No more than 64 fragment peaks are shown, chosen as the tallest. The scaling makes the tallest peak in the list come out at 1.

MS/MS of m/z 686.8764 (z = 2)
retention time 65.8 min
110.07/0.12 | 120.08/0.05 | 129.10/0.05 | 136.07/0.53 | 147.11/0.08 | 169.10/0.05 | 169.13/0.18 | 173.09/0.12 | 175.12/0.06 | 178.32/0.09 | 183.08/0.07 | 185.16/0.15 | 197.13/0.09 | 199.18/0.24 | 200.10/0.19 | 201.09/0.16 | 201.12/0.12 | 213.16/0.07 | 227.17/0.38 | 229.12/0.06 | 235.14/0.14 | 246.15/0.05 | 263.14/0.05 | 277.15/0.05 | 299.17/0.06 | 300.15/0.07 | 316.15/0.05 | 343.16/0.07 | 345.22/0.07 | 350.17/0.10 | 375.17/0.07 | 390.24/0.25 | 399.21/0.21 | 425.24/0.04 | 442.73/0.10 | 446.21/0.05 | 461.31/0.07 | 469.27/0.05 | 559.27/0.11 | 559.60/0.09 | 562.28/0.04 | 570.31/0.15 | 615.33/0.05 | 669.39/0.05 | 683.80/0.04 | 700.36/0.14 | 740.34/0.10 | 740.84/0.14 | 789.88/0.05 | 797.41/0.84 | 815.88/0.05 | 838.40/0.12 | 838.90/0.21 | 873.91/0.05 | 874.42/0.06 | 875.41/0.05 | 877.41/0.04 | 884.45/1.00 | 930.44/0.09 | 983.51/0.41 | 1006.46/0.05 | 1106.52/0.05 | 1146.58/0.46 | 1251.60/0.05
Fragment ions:
175.12,y1 +R
246.15,y2 +A
700.36,y6
797.41,y7 +P
399.21,y7++
884.45,y8 +S
442.73,y8++
983.51,y9 +V
1146.58,y10 +Y
227.17,b2 +IL
390.24,b3 +Y
199.18,a2
173.09,int. EA-CO
183.08,int. EA-H2O
201.09,int. EA
201.12,int. DL-CO
229.12,int. DL
235.14,int. YV-CO
263.14,int. YV
277.15,int. LY
350.17,int. YVS
136.07,immonium Y
Candidate peptides:
1. ILYVSPPDLEAR [very strong]
PTMs: none | Error: -1.1 ppm | Matched intensity: 62% | Bonds covered: 7 of 11 | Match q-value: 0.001 | Neutral mass: 1371.738 Da | Order not shown by the fragments: P7-E10

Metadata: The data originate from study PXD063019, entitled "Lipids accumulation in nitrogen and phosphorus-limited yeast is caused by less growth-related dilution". Organisms in this study: Yarrowia lipolytica and Rhodotorula toruloides. Sample conditions: strain: IFO0880; material: cells; method: label-free data-dependent acquisition, Orbitrap Fusion Lumos. Digestion of the proteins employed trypsin. Method used for fragmentation: HCD.